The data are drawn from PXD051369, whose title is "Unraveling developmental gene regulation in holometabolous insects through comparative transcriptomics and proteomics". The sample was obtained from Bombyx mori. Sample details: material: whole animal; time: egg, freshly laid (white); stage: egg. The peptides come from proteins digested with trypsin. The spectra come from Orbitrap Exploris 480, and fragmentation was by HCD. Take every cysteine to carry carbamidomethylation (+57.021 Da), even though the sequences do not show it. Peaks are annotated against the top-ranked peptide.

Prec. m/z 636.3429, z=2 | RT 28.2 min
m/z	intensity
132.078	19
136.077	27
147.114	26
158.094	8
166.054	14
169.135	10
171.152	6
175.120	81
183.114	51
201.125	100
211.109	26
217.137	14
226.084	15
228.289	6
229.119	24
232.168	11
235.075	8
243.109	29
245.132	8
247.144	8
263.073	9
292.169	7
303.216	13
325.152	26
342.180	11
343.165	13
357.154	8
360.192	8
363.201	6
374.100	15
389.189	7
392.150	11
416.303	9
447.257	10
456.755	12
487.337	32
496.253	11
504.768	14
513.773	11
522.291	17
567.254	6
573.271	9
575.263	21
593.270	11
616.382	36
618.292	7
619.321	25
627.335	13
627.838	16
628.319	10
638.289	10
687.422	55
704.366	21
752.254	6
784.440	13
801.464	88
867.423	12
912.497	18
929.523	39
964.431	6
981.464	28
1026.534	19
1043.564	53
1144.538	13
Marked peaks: y1 +R 175.12 | y2 +K 303.22 | y3 +L 416.30 | y4 +A 487.34 | y5 +E 616.38 | y6 +A 687.42 | y7 +N 801.46 | y8 +Q 929.52 | y9 +N 1043.56 | y9 2+ 522.29 | b2 +EV 229.12 | b3 +N 343.17 | y1-NH3 158.09 | y7-NH3 784.44 | y8-NH3 912.50 | y8-NH3 2+ 456.76 | y9-NH3 1026.53 | y9-NH3 2+ 513.77 | b2-H2O 211.11 | b3-H2O 325.15 | b5-H2O 567.25 | b6-H2O 638.29 | a2 201.13 | p-H2O 2+ 627.34 | p-NH3 2+ 627.84 | internal NQ 243.11 | internal VNQ 342.18 | internal NQN 357.15
Assignment: EVNQNAEALKR (firm, 99%)
Monoisotopic mass: 1270.6630 Da
Matched intensity: 62%
Residues whose order the peaks leave open: E1-V2